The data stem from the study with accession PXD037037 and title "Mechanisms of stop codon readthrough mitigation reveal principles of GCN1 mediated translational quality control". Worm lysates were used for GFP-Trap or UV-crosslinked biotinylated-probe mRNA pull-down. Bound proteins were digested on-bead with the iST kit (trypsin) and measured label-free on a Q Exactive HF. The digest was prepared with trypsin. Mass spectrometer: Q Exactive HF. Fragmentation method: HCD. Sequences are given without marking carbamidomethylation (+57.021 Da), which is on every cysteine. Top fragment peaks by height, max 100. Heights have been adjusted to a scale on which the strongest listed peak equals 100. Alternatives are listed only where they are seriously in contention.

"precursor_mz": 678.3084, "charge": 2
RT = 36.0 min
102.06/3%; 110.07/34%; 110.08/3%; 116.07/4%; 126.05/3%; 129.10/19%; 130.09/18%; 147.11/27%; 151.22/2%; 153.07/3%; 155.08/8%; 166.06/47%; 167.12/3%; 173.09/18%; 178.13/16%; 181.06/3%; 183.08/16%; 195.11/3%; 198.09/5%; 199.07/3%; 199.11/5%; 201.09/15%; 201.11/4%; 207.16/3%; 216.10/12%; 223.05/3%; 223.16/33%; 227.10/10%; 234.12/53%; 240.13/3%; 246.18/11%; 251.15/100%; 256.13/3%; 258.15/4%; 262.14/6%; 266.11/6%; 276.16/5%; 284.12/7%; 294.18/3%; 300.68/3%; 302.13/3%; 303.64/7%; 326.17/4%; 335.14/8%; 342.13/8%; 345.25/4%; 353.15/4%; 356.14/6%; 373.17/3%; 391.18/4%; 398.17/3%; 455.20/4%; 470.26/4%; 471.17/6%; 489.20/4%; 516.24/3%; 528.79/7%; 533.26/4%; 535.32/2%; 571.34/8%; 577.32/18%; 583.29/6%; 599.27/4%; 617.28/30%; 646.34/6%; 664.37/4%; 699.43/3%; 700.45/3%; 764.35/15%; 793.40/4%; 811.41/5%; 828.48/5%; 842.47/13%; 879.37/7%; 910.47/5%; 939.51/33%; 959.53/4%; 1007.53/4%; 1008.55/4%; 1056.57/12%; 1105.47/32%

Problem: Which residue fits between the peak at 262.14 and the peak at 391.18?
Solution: Peak-to-peak difference 129.04; matches glutamate (E), residue mass 129.04.

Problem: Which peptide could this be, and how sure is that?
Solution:
1) LHPEDFPEEDK [0.99]

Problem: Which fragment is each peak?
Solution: {"imm. E": 102.06, "imm. H": 110.07, "y1-H2O": 129.10, "y1-NH3": 130.09, "y1": 147.11, "a2": 223.16, "b2": 251.15, "y2": 262.14, "internal PED": 342.13, "internal PEE": 356.14, "y3-H2O": 373.17, "y3": 391.18, "internal PEED": 471.17, "internal PEDF": 489.20, "y5-H2O": 599.27, "y5": 617.28, "y6": 764.35, "y7": 879.37, "y9": 1105.47}
Likely also present: EAPPMEKPEVVK (2+, m/z 677.36): b2 201.09, y2 246.18, y5 571.34, y7 828.48, y8 959.53, y9 1056.57